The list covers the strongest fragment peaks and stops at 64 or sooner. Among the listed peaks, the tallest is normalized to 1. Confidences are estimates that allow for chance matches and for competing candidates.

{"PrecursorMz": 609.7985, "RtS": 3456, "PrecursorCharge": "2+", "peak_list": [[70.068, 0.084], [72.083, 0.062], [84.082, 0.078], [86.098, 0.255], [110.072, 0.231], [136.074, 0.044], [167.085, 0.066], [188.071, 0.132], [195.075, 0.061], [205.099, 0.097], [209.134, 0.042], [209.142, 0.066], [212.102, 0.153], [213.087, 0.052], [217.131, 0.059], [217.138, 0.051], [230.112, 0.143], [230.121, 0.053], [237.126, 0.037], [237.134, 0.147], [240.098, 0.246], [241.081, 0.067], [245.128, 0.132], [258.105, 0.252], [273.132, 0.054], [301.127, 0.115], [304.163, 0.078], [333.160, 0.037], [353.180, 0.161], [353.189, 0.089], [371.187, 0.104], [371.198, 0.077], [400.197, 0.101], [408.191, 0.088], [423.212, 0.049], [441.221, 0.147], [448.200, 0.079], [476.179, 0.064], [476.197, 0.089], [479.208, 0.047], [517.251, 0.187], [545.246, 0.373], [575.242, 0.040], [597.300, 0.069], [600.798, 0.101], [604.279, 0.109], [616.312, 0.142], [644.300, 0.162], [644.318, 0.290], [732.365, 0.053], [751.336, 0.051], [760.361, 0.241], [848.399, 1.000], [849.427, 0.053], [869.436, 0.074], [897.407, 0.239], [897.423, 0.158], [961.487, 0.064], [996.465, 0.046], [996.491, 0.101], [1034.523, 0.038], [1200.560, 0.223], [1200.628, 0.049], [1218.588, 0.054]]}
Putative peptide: QEIPFYHVW 99%
Modified residues: none | Matched intensity: 66% | Source protein: Netrin receptor UNC5C (UNC5C, O95185) | Taxon: Homo sapiens | Order not shown by the fragments: Q1-E2
Peaks accounted for:
  72.083 immonium V
  86.098 immonium L/I
  110.072 immonium H
  136.074 immonium Y
  205.099 y1
  217.131 PF-28 internal
  230.112 a2
  237.134 HV internal
  240.098 b2-18
  241.081 b2-17
  245.128 PF internal
  258.105 b2
  273.132 YH-28 internal
  301.127 YH internal
  304.163 y2
  353.180 b3-18
  371.198 b3
  400.197 YHV internal
  408.191 PFY internal
  423.212 y3-18
  441.221 y3
  545.246 PFYH internal
  597.300 b5-18
  600.798 parent-18^2
  604.279 y4
  644.318 PFYHV internal
  751.336 y5
  760.361 b6-18
  848.399 y6
  897.423 b7-18
  961.487 y7
  996.491 b8-18
  1218.588 parent

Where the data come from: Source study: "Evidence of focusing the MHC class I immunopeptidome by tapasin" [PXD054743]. Sample from Homo sapiens. Recorded for this sample: strain: LCL 721.220; material: B-lymphoblast cell line; genotype: HLA-B*44:02 with tapasin; extract: MHC class I immunoaffinity purified peptides, acid eluted; fraction: 3. Protease: none. Mass spectrometer: TripleTOF 5600.